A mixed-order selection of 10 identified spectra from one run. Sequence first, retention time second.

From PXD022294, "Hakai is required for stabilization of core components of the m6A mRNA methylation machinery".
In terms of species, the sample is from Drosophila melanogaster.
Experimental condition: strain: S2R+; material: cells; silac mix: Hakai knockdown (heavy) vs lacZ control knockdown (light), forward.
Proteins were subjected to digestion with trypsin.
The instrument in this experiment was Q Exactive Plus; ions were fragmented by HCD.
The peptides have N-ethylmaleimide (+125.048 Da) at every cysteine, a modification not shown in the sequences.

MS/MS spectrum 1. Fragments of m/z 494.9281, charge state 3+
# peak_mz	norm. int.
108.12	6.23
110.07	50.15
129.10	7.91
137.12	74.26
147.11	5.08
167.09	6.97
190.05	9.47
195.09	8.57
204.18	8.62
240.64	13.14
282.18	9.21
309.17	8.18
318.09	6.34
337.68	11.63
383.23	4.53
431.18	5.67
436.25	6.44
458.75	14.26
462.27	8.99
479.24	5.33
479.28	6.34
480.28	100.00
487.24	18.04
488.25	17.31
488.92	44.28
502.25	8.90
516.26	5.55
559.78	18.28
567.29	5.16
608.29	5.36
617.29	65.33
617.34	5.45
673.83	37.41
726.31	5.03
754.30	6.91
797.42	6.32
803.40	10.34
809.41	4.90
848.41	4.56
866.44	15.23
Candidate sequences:
* K[+8.0142]IDSDLEGHPTPR[+10.0083]	99%
Interpreted peaks: {"immonium H": 110.07, "internal GH-28": 167.09, "internal GH": 195.09, "y4^2+": 240.64, "y2": 282.18, "y5^2+": 309.17, "internal DSD": 318.09, "y6^2+": 337.68, "y3": 383.23, "internal IDSD": 431.18, "y8^2+": 458.75, "y4-18": 462.27, "y4": 480.28, "precursor-18^3+": 488.92, "b9^2+": 502.25, "y9^2+": 516.26, "y10^2+": 559.78, "b5": 567.29, "y11-18^2+": 608.29, "y11^2+": 617.29, "y5": 617.34, "y12^2+": 673.83, "y7": 803.40, "b7": 809.41, "b8": 866.44}
Elution time: 30.7 minutes

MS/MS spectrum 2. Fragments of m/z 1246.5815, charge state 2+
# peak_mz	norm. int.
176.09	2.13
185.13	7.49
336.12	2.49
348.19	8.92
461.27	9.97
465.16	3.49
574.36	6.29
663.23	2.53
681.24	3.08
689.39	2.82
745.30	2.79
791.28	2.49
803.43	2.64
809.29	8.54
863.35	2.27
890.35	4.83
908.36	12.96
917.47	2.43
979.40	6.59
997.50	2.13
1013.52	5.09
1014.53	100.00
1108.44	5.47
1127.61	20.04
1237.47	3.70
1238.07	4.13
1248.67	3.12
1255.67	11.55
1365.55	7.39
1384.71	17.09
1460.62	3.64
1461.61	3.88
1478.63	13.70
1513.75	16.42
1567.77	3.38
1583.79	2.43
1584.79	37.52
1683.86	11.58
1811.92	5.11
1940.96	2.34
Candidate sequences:
* YGDESEQVAEEQLPNNDILYR[+10.0083]	99%
Interpreted peaks: {"y1": 185.13, "b3": 336.12, "y2": 348.19, "y3": 461.27, "b4": 465.16, "y4": 574.36, "b6-18": 663.23, "b6": 681.24, "y5": 689.39, "b7-18": 791.28, "y6": 803.43, "b7": 809.29, "b8-18": 890.35, "b8": 908.36, "y7": 917.47, "b9": 979.40, "y8-17": 997.50, "y8": 1014.53, "b10": 1108.44, "y9": 1127.61, "precursor-17^2+": 1238.07, "y10": 1255.67, "b12": 1365.55, "y11": 1384.71, "b13-18": 1460.62, "b13-17": 1461.61, "b13": 1478.63, "y12": 1513.75, "y13-17": 1567.77, "y13": 1584.79, "y14": 1683.86, "y15": 1811.92, "y16": 1940.96}
Elution time: 104.5 minutes

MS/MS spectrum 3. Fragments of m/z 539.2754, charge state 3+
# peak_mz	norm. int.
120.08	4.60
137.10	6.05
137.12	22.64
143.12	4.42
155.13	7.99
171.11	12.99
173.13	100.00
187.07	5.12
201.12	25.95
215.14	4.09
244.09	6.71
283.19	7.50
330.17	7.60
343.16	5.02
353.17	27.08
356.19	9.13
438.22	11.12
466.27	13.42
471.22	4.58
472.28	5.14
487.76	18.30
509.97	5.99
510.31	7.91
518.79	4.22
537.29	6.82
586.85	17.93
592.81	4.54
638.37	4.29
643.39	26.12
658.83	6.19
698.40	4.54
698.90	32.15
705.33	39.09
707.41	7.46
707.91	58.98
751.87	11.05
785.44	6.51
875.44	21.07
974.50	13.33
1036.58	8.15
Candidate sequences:
* LGEDQVVGLPHDGNR[+10.0083]	99%
Interpreted peaks: {"a2": 143.12, "b2": 171.11, "internal DQV": 343.16, "y6^2+": 353.17, "y3": 356.19, "y8^2+": 438.22, "y4": 471.22, "y9^2+": 487.76, "y10^2+": 537.29, "y11-17^2+": 592.81, "y12^2+": 658.83, "y6": 705.33, "y14^2+": 751.87, "y8": 875.44, "y9": 974.50}
Elution time: 61.8 minutes

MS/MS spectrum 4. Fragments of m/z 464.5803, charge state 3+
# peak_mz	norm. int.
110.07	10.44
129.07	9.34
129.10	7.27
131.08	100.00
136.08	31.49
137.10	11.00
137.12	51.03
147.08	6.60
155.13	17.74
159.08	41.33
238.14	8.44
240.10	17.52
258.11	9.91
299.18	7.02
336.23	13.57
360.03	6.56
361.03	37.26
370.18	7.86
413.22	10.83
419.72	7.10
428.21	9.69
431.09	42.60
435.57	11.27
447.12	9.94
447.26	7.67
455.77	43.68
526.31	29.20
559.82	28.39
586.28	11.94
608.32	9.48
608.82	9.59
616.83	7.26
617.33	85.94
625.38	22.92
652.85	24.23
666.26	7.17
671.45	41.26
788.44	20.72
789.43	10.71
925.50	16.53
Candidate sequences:
* SADGK[+8.0142]HYVLNGSK[+8.0142]	99%
Interpreted peaks: {"immonium H": 110.07, "a2": 131.08, "immonium Y": 136.08, "y1-18": 137.12, "y1": 155.13, "b2": 159.08, "y3": 299.18, "y4": 413.22, "y12^3+": 435.57, "y5": 526.31, "y10^2+": 559.82, "b6-18": 586.28, "y11-18^2+": 608.32, "y11-17^2+": 608.82, "y11^2+": 617.33, "y6": 625.38, "y12^2+": 652.85, "y7": 788.44, "y8": 925.50}
Elution time: 17.7 minutes

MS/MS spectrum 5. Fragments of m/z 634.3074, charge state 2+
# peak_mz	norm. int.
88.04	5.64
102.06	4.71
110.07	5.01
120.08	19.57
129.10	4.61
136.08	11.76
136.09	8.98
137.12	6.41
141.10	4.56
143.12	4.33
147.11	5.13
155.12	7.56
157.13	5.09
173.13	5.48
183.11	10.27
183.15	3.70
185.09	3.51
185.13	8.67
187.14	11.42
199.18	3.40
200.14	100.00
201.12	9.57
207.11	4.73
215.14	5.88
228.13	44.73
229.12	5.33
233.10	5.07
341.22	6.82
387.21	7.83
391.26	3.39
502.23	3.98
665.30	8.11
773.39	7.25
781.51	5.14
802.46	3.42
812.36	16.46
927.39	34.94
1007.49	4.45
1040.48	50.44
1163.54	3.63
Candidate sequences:
* NIIDFYDMAR[+10.0083]	99%
Interpreted peaks: {"immonium D": 88.04, "immonium F": 120.08, "immonium Y": 136.08, "y1": 185.13, "a2": 200.14, "internal ID-28": 201.12, "b2": 228.13, "internal ID": 229.12, "b3": 341.22, "y3": 387.21, "y4": 502.23, "y5": 665.30, "y6": 812.36, "y7": 927.39, "y8": 1040.48}
Elution time: 120.5 minutes

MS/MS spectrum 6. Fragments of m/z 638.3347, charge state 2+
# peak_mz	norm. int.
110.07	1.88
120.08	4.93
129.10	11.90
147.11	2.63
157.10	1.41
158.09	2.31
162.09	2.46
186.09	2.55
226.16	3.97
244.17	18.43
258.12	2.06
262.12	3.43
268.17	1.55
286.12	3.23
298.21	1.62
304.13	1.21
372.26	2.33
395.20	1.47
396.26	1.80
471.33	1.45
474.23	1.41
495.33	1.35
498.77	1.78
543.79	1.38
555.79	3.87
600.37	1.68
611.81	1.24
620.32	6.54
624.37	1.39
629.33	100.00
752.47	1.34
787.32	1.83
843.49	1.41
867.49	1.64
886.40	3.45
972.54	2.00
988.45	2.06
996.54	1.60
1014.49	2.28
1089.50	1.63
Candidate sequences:
* [+42.0106]-FNEDKEVKPK	90%
Interpreted peaks: {"immonium F": 120.08, "y1-18": 129.10, "y1": 147.11, "a1": 162.09, "y2-18": 226.16, "y2": 244.17, "b2-18": 286.12, "b2": 304.13, "y3": 372.26, "y4": 471.33, "y9^2+": 543.79, "y5": 600.37, "precursor-18^2+": 629.33, "b6-18": 787.32, "y7": 843.49, "b7-18": 886.40, "y8": 972.54, "b8-18": 1014.49}
Elution time: 29.1 minutes

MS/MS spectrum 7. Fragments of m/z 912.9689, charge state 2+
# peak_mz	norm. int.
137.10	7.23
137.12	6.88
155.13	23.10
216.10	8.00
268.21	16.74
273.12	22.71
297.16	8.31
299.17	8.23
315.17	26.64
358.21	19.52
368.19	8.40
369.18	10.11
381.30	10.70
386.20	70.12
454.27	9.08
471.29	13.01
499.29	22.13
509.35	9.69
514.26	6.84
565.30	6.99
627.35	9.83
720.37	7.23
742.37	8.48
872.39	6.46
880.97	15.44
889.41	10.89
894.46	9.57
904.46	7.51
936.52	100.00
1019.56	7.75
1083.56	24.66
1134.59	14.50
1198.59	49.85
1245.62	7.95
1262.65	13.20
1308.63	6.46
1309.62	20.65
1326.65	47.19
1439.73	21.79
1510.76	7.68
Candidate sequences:
* ISNALQDM[+15.9949]PSNEQLIK[+8.0142]	99%
Interpreted peaks: {"y1-18": 137.12, "y1": 155.13, "y2": 268.21, "internal SNA": 273.12, "b3-18": 297.16, "internal NAL": 299.17, "b3": 315.17, "a4": 358.21, "b4-18": 368.19, "b4-17": 369.18, "y3": 381.30, "b4": 386.20, "a5": 471.29, "b5": 499.29, "y4": 509.35, "b6": 627.35, "y12^2+": 720.37, "b7": 742.37, "b8-17": 872.39, "precursor-64^2+": 880.97, "b8": 889.41, "precursor-17^2+": 904.46, "y8": 936.52, "y9-64": 1019.56, "y9": 1083.56, "y10-64": 1134.59, "y10": 1198.59, "y11-64": 1262.65, "y11-18": 1308.63, "y11-17": 1309.62, "y11": 1326.65, "y12": 1439.73, "y13": 1510.76}
Elution time: 74.7 minutes

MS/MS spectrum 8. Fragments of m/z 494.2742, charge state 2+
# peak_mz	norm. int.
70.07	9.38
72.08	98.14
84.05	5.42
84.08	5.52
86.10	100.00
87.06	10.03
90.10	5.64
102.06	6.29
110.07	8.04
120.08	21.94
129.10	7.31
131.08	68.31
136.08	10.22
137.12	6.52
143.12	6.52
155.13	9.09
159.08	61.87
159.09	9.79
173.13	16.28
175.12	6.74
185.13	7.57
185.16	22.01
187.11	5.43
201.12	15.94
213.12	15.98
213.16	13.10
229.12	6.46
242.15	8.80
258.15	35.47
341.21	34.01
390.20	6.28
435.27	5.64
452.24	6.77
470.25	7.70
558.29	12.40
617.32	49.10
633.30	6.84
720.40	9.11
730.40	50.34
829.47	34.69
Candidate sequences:
* SAVLFEWK[+8.0142]	99%
Interpreted peaks: {"immonium V": 72.08, "immonium E-18": 84.05, "immonium L/I": 86.10, "immonium E": 102.06, "immonium F": 120.08, "a2": 131.08, "y1-18": 137.12, "y1": 155.13, "b2": 159.08, "immonium W": 159.09, "internal VL-28": 185.16, "internal VL": 213.16, "b3": 258.15, "y2": 341.21, "internal LFE": 390.20, "y3-18": 452.24, "y3": 470.25, "y4": 617.32, "y5": 730.40, "y6": 829.47}
Elution time: 101.5 minutes

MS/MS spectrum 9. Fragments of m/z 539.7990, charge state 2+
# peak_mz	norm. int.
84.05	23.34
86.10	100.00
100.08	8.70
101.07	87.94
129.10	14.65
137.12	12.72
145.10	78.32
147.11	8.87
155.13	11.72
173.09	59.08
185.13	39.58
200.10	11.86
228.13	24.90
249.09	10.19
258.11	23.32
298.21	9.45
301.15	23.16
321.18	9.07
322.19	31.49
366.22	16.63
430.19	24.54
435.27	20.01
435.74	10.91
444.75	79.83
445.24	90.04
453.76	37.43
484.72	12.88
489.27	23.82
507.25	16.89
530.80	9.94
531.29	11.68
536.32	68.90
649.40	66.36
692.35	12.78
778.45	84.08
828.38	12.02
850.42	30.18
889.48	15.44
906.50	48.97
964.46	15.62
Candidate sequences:
* TAQEITIHR[+10.0083]	99%
Interpreted peaks: {"immonium E-18": 84.05, "immonium L/I": 86.10, "immonium Q": 101.07, "a2": 145.10, "b2": 173.09, "y1": 185.13, "internal AQ": 200.10, "internal QE": 258.11, "b3": 301.15, "y2": 322.19, "b4": 430.19, "y3": 435.27, "y7-18^2+": 444.75, "y7-17^2+": 445.24, "y7^2+": 453.76, "y8^2+": 489.27, "precursor-18^2+": 530.80, "precursor-17^2+": 531.29, "y4": 536.32, "y5": 649.40, "y6": 778.45, "y7-17": 889.48, "y7": 906.50}
Elution time: 28.3 minutes

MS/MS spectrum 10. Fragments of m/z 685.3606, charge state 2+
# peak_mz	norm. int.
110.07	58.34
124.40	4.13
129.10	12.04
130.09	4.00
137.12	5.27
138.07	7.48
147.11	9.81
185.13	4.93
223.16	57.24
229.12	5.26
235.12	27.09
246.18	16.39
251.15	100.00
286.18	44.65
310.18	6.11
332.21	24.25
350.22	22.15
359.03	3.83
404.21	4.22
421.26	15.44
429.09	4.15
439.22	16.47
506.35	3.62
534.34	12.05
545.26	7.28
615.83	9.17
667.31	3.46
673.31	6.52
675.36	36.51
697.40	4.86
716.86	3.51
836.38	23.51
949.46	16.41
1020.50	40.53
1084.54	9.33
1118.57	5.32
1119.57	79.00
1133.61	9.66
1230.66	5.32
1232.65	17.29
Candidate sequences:
* HLVALYQGSDTR[+10.0083]	99%
Interpreted peaks: {"immonium H": 110.07, "y1": 185.13, "a2": 223.16, "b2": 251.15, "y2": 286.18, "b3-18": 332.21, "b3": 350.22, "b4": 421.26, "a5": 506.35, "b5": 534.34, "y5": 545.26, "y6": 673.31, "b6": 697.40, "y7": 836.38, "y8": 949.46, "y9": 1020.50, "b10": 1084.54, "y10": 1119.57, "y11": 1232.65}
Elution time: 48.5 minutes